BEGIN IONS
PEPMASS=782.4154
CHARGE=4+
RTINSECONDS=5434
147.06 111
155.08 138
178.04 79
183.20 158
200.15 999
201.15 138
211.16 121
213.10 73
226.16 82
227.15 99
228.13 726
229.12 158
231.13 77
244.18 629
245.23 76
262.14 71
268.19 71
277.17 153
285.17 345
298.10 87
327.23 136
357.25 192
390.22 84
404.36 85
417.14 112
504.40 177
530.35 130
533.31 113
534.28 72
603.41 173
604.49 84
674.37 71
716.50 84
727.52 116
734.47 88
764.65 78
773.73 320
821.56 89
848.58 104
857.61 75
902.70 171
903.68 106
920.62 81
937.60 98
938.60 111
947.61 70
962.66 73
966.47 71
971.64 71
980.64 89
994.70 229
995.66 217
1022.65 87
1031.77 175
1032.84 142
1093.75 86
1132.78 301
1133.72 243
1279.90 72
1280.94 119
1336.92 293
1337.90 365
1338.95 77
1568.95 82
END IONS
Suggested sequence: no peptide assigned

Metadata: Cleaved with trypsin. Peptides were fragmented with HCD. The fragment scans are low resolution (about ±0.5 m/z).